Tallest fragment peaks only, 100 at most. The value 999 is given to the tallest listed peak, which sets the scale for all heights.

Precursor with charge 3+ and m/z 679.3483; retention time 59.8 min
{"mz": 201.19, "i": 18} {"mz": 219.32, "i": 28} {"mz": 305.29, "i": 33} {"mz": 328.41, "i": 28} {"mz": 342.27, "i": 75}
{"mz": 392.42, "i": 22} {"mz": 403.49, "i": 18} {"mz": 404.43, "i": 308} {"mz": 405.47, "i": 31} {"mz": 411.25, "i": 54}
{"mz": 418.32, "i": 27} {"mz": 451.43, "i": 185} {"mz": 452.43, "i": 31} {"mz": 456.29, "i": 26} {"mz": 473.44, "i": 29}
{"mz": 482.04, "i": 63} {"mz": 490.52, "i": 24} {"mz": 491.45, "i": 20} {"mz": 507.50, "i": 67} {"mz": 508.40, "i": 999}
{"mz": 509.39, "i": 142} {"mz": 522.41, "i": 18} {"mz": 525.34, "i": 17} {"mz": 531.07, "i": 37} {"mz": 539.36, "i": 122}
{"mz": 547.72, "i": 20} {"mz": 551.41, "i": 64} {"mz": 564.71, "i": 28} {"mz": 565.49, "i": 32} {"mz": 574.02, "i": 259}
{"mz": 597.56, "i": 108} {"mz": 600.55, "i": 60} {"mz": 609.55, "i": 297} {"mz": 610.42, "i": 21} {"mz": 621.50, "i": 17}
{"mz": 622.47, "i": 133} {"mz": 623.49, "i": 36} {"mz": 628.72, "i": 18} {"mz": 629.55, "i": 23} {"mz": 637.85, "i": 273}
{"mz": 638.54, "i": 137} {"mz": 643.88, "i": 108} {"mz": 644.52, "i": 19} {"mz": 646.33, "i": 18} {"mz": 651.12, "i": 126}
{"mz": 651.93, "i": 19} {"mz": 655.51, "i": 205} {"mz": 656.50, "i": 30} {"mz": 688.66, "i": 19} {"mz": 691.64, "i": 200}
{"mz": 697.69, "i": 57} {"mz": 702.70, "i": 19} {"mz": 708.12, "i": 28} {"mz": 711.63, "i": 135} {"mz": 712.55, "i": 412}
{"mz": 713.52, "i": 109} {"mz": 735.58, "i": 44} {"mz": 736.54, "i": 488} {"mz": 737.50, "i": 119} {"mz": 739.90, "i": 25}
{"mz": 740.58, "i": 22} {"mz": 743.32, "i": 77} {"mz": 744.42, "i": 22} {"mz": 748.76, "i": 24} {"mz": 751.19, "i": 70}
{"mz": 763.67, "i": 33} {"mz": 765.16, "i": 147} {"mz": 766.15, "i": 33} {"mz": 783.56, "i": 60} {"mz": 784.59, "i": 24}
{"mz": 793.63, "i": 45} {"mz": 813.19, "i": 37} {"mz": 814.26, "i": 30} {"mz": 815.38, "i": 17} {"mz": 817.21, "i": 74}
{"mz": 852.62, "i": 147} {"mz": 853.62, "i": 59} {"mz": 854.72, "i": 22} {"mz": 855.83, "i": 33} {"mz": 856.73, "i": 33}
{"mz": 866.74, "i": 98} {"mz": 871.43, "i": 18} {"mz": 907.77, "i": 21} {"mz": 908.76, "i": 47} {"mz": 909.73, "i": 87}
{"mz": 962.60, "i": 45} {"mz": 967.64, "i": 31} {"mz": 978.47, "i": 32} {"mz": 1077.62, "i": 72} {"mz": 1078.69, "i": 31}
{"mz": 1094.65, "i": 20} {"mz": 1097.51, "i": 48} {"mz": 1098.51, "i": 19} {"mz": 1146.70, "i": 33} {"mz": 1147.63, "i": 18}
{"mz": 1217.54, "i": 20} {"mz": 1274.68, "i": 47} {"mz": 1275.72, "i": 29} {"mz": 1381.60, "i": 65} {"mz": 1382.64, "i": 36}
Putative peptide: (itraq8)-VFANP(ox)EDC(cam)AGFGK(itraq8)
Certainty: low
Neutral mass: 2035.023 Da
Peaks accounted for: y(1) = 451.43, y(2) = 508.40, y(3) = 655.51, y(4) = 712.55, y(5) = 783.56, y(9)^2+ = 651.12, y(10)^2+ = 708.12, y(12)^2+ = 817.21, b(1) = 404.43, b(2) = 551.41, b(3) = 622.47, b(4) = 736.54, b(10)^2+ = 691.64, b(11)^2+ = 765.16, b(12)^2+ = 793.63, y(3)-17 = 638.54, b(1) 13C = 405.47, y(1) 13C = 452.43, y(2) 13C = 509.39, b(3) 13C = 623.49, y(3) 13C = 656.50, y(4) 13C = 713.52, b(4) 13C = 737.50

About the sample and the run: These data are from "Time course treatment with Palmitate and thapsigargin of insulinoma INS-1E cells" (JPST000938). The sample comes from Rattus rattus. Experimental condition: material: INS-1E insulinoma cells; strain: INS-1E. Protease for the digest: trypsin. For these measurements the instrument was LTQ Orbitrap Velos and fragmentation was done by CID. MS2 resolution: low (0.5 m/z tolerance).